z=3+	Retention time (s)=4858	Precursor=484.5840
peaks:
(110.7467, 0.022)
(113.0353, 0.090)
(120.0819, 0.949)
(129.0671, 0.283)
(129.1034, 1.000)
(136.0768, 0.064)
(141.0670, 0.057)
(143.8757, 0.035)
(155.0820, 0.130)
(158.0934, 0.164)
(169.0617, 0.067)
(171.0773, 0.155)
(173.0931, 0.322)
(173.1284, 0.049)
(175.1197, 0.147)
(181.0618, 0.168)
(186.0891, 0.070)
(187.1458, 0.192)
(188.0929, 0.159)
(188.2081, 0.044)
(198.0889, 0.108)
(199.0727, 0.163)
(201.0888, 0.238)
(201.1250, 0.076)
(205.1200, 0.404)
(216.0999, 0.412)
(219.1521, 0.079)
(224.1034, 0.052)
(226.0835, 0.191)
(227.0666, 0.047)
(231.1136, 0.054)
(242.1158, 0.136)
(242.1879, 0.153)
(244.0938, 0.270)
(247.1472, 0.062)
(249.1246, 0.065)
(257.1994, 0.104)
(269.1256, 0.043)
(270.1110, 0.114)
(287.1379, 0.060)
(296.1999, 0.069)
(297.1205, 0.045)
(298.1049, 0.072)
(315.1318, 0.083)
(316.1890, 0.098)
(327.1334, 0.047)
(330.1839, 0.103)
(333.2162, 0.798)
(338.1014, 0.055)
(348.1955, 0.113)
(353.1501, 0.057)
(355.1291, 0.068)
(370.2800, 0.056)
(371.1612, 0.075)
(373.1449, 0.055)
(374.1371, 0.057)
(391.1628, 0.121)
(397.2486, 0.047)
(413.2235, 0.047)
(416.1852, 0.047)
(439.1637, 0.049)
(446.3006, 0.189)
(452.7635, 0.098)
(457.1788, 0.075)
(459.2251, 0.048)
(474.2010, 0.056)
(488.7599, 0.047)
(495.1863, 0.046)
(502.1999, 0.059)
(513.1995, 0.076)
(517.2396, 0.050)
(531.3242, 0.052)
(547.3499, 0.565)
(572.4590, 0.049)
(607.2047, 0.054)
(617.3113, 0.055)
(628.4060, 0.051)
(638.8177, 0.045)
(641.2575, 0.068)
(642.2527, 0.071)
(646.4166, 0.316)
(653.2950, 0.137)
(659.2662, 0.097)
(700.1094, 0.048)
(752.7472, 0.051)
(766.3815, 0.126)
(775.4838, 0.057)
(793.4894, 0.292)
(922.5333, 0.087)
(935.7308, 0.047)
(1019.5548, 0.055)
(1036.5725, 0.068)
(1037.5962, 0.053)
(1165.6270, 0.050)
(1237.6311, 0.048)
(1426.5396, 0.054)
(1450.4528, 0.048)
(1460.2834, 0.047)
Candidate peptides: {"TNAENEFVTIKK(cm)": "70%", "another sequence or form": "30%"}
What each peak is: 120.08 -> Imm-F, 333.22 -> y2, 547.35 -> y4, 216.10 -> b2, 205.12 -> y1, 173.09 -> AE-CO internal, 646.42 -> y5, 793.49 -> y6, 244.09 -> EN internal, 201.09 -> AE internal, 226.08 -> EN-H2O internal, 446.30 -> y3, 158.09 -> NA-CO internal, 199.07 -> b2-NH3, 188.09 -> y1-NH3, 242.19 -> IK internal, 391.16 -> NEF internal, 270.11 -> b3-NH3, 348.20 -> FVT internal, 198.09 -> b2-H2O, 330.18 -> FVT-H2O internal, 452.76 -> y7-H2O++, 316.19 -> y2-NH3, 659.27 -> b6, 922.53 -> y7, 315.13 -> NAE internal, 219.15 -> FV-CO internal, 513.20 -> b5-NH3, 201.13 -> VT internal, 186.09 -> NA internal, 1036.57 -> y8, 641.26 -> b6-H2O, 247.15 -> FV internal, 287.14 -> b3, 775.48 -> y6-H2O, 1019.55 -> y8-NH3, 628.41 -> y5-H2O, 1165.63 -> y9, 173.13 -> VT-CO internal, 416.19 -> b4, 397.25 -> y6++, 297.12 -> NAE-H2O internal, 269.13 -> b3-H2O

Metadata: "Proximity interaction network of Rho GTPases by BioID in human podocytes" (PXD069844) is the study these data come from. The origin of the sample is Homo sapiens. The sample: material: immortalized podocytes, streptavidin pulldown; treatment: BioID bait Cdc42; genotype: nucleotide-free mutant. Digestion protease: trypsin. Acquisition was done on Orbitrap Fusion.